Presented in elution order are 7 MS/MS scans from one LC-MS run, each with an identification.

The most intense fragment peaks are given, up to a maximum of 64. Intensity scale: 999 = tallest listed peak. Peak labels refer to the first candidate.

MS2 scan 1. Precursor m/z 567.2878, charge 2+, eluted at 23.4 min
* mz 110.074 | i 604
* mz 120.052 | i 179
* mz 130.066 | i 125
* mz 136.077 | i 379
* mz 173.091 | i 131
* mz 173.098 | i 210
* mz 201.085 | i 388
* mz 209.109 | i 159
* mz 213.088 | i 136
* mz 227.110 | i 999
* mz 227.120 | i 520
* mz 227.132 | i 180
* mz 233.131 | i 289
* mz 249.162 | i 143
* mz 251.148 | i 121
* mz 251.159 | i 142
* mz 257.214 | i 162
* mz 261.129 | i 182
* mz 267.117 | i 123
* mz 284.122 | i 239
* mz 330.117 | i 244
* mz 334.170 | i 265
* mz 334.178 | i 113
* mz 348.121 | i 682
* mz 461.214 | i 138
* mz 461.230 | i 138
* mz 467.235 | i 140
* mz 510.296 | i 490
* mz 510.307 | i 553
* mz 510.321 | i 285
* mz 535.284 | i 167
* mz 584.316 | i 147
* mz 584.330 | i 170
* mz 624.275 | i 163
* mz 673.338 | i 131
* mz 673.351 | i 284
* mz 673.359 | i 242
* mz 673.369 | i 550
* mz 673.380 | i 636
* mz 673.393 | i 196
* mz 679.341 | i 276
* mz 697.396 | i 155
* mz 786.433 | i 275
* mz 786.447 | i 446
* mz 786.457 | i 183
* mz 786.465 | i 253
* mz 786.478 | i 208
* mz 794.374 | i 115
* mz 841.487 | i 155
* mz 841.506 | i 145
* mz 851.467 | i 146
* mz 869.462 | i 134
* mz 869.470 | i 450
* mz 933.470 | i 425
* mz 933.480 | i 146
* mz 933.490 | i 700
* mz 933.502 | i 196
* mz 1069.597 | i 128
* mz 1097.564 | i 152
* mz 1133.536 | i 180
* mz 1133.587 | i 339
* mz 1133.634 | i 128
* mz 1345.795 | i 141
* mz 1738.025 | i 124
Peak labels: 227.110 is y2, 510.307 is y5, 673.369 is y6, 786.447 is y7, 933.490 is y8, 201.085 is b2, 348.121 is b3, 461.214 is b4, 624.275 is b5, 794.374 is b7, 284.122 is b3-CH4SO, 330.117 is b3-H2O, 173.091 is a2, 535.284 is precursor-CH4SO(2+), 334.178 is LYG internal, 110.074 is immonium H, 136.077 is immonium Y
Possible peptides:
* AEM(+15.99)LYGLIHA (very likely)
Mods: oxidation on M3 | Calculated mass: 1132.5587 Da | Intensity explained: 39%

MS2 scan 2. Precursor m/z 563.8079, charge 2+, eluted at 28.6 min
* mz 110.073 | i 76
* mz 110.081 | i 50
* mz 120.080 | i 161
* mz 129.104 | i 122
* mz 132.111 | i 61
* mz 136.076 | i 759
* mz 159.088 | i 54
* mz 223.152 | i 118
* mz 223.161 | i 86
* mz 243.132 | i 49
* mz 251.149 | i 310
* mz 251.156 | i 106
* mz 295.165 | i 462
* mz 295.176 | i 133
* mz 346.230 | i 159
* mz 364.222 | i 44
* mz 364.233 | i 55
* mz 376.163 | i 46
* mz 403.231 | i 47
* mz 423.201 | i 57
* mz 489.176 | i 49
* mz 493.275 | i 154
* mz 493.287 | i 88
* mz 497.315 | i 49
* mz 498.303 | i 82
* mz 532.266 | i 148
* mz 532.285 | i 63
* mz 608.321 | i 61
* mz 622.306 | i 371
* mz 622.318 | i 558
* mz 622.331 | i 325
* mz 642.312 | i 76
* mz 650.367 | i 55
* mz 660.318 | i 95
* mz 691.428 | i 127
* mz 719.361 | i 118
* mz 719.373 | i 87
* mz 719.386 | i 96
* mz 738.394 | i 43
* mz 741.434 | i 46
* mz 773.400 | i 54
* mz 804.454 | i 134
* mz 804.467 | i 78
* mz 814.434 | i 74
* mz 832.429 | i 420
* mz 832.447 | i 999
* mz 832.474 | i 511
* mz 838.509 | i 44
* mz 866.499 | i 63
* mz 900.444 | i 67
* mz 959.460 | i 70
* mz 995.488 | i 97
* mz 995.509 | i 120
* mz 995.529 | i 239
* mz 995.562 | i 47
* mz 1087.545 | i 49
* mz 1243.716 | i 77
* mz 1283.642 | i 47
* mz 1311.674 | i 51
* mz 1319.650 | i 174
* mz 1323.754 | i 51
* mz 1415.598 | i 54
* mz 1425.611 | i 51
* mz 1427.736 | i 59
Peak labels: 295.165 is y2, 251.149 is b2, 364.233 is b3, 493.275 is b4, 622.318 is b5, 719.373 is b6, 832.447 is b7, 995.529 is b8, 814.434 is b7-H2O, 223.152 is a2, 804.454 is a7, 243.132 is LE internal, 110.073 is immonium H, 136.076 is immonium Y
Possible peptides:
* HLLEEPIYL (near certain)
Mods: none | Calculated mass: 1125.6070 Da | Intensity explained: 44%

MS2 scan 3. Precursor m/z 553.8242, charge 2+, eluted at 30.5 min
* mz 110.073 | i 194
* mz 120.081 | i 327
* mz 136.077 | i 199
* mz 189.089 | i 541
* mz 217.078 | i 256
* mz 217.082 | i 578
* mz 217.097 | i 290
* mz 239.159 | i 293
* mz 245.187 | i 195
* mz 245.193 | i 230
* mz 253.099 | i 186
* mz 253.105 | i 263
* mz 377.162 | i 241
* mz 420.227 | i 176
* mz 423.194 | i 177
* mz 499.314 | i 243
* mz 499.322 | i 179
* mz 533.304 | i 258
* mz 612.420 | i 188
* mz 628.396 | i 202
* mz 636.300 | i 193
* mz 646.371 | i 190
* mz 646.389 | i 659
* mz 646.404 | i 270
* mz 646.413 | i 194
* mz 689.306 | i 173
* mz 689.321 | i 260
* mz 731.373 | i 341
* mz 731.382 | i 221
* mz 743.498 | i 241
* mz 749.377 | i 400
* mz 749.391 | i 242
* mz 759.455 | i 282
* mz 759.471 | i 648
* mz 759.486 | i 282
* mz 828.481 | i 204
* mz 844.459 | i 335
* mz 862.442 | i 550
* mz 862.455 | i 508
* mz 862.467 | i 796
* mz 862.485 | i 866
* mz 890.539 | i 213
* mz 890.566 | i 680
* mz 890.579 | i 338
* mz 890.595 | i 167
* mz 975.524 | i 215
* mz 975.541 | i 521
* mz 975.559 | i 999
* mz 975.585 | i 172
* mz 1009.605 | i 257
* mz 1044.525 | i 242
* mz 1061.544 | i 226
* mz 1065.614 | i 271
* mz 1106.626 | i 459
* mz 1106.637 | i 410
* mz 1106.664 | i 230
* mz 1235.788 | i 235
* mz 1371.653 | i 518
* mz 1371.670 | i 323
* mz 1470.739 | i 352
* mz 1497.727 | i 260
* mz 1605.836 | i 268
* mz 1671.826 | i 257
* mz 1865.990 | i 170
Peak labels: 245.187 is y2, 743.498 is y7, 890.566 is y8, 217.082 is b2, 636.300 is b6, 749.377 is b7, 862.467 is b8, 975.559 is b9, 731.373 is b7-H2O, 844.459 is b8-H2O, 189.089 is a2, 420.227 is FGSK internal, 120.081 is immonium F
Possible peptides:
* SEFGSKIILL (near certain)
Mods: none | Calculated mass: 1105.6383 Da | Intensity explained: 28%

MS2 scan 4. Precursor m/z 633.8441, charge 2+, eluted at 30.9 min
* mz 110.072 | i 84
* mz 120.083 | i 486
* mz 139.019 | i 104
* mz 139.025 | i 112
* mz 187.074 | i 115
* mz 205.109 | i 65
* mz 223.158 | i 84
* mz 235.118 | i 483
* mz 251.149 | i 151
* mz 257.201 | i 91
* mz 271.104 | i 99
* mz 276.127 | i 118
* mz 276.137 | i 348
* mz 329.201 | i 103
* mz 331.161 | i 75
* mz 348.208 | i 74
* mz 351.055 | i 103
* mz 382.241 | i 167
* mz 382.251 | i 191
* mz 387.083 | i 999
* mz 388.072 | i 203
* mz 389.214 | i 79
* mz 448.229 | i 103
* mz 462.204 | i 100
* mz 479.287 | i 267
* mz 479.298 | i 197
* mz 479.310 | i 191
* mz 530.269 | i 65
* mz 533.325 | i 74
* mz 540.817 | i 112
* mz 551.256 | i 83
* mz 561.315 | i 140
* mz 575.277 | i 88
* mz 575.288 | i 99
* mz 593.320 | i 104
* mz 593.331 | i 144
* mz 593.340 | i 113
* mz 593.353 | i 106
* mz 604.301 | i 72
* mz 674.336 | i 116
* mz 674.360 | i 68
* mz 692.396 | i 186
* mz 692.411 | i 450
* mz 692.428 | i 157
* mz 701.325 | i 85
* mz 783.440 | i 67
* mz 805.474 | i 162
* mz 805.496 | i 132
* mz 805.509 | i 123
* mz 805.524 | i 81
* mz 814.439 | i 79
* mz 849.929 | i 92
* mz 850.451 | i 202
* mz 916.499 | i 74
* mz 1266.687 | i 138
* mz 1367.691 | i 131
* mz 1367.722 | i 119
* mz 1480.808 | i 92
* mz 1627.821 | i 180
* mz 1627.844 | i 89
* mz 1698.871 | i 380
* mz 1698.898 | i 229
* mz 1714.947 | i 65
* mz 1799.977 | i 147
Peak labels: 382.241 is y3, 479.298 is y4, 593.340 is y5, 692.411 is y6, 805.496 is y7, 540.817 is y9(2+), 187.074 is b2, 462.204 is b4, 575.277 is b5, 674.360 is b6, 1266.687 is precursor, 448.229 is VNPH internal, 110.072 is immonium H, 120.083 is immonium F
Possible peptides:
* GEFQIVNPHLL (near certain)
Mods: none | Calculated mass: 1265.6768 Da | Intensity explained: 23%

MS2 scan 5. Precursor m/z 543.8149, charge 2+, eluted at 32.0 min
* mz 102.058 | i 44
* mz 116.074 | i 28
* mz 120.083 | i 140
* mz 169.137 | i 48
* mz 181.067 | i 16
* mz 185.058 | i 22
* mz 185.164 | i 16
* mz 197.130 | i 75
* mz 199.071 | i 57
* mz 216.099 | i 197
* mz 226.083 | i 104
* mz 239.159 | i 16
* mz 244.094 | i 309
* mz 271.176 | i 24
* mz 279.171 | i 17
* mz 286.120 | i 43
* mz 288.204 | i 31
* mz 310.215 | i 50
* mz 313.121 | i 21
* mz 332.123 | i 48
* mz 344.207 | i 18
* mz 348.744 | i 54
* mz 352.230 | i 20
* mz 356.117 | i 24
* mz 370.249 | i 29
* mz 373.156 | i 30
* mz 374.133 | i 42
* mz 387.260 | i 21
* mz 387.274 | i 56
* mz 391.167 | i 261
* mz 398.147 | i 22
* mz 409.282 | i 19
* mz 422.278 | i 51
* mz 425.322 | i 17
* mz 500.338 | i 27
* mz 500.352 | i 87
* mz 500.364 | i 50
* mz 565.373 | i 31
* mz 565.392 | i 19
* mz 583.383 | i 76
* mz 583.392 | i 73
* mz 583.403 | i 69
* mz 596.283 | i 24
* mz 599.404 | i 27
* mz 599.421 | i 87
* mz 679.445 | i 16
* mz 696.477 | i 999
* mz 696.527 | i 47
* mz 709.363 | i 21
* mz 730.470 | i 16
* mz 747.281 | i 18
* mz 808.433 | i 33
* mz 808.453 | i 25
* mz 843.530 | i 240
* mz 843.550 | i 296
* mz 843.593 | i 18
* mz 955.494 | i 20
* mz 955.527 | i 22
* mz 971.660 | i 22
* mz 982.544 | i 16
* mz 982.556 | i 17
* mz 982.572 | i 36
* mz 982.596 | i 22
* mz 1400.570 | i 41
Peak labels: 288.204 is y2, 387.274 is y3, 500.352 is y4, 599.421 is y5, 696.477 is y6, 348.744 is y6(2+), 843.550 is y7, 422.278 is y7(2+), 244.094 is b2, 391.167 is b3, 955.527 is b8, 271.176 is y2-NH3, 370.249 is y3-NH3, 679.445 is y6-NH3, 226.083 is b2-H2O, 373.156 is b3-H2O, 374.133 is b3-NH3, 216.099 is a2, 197.130 is PV internal, 310.215 is PVI internal, 409.282 is PVIV internal, 120.083 is immonium F
Possible peptides:
* NEFPVIVRL (very likely)
Mods: none | Calculated mass: 1085.6233 Da | Intensity explained: 67%

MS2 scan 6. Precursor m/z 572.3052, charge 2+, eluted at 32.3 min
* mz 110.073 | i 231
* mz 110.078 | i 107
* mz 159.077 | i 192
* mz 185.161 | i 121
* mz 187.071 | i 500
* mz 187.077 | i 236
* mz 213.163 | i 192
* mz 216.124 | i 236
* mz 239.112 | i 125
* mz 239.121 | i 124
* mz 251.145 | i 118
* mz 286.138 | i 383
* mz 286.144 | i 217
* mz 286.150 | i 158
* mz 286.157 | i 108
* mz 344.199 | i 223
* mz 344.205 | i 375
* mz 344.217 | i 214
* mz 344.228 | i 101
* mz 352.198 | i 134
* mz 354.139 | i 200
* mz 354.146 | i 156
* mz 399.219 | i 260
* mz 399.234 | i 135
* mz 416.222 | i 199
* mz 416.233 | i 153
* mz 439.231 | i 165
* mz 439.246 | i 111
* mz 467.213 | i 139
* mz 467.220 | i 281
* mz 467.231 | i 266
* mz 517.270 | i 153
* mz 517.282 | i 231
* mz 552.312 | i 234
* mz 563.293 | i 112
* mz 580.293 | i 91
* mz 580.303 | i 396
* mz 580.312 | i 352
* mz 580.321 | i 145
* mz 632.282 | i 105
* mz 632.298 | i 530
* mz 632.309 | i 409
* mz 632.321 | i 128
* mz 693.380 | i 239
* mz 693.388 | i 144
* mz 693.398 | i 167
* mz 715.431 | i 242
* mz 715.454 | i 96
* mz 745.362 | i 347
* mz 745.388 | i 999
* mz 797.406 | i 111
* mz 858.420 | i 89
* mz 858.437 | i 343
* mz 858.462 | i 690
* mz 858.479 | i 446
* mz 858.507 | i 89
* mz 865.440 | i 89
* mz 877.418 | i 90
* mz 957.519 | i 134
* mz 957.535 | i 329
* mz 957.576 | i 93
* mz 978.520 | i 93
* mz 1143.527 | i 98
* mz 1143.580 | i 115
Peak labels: 416.233 is y3, 517.282 is y4, 632.309 is y5, 745.388 is y6, 858.479 is y7, 957.535 is y8, 187.071 is b2, 286.138 is b3, 399.219 is b4, 865.440 is b8, 978.520 is b9, 159.077 is a2, 563.293 is precursor-H2O(2+), 352.198 is THL internal, 354.139 is DTH internal, 110.073 is immonium H
Possible peptides:
* GEVLIDTHLF (near certain)
Mods: none | Calculated mass: 1142.5972 Da | Intensity explained: 34%

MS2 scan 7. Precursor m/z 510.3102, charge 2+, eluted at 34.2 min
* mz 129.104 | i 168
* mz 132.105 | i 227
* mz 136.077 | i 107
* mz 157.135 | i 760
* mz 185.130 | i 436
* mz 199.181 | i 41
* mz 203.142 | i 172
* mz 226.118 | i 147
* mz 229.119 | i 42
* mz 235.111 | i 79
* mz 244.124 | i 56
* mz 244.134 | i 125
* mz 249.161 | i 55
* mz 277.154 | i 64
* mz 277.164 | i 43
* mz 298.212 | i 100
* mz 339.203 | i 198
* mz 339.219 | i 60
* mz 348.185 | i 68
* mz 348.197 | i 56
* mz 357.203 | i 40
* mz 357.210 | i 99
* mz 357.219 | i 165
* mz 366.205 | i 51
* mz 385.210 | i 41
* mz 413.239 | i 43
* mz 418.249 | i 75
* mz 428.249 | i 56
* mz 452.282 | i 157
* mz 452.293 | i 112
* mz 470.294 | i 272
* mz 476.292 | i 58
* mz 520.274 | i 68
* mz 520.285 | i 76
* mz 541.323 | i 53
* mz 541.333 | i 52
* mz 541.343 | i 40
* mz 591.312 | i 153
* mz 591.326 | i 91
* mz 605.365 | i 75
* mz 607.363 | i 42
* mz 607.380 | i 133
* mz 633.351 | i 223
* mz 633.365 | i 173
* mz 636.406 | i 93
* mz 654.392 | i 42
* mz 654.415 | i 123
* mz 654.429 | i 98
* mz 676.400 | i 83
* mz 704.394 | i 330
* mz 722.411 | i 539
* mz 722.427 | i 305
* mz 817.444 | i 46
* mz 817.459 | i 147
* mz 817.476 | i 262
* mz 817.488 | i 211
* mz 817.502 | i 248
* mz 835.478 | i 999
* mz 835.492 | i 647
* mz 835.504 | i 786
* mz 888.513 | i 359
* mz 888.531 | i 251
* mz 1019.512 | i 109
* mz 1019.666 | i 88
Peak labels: 203.142 is y2, 366.205 is y3, 607.380 is y5, 722.411 is y6, 835.492 is y7, 418.249 is y7(2+), 185.130 is b2, 298.212 is b3, 413.239 is b4, 541.333 is b5, 654.415 is b6, 817.476 is b7, 888.513 is b8, 704.394 is y6-H2O, 636.406 is b6-H2O, 157.135 is a2, 357.210 is LDK internal, 470.294 is LLDK internal, 520.274 is DKLY internal, 136.077 is immonium Y
Possible peptides:
* ALLDKLYAL (near certain)
Mods: none | Calculated mass: 1018.6063 Da | Intensity explained: 42%

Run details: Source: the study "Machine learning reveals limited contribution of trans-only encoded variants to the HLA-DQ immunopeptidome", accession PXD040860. The biological material was derived from Homo sapiens. HLA-DQ-bound peptides were purified with an HLA-DQ-specific antibody from 16 HLA-homozygous B lymphoblastoid cell lines covering 14 frequent HLA-DQ molecules. The data were used to train and evaluate a peptide presentation predictor and to test whether trans-only HLA-DQ alpha/beta variants contribute to the HLA-DQ immunopeptidome. Each cell line's eluate was fractionated by reversed-phase HPLC, and each fraction was run separately. The sample: run type: fraction series; strain: IHW09084; material: HLA-homozygous B lymphoblastoid cells; medium: RPMI with 15% fetal bovine serum and sodium pyruvate; extract: HLA-DQ-bound peptides (SPVL3 antibody affinity eluate); fraction: RP-HPLC fraction 24. A protease was not used on the sample before the peptides were measured. The experiment used TripleTOF 5600 as its mass spectrometer.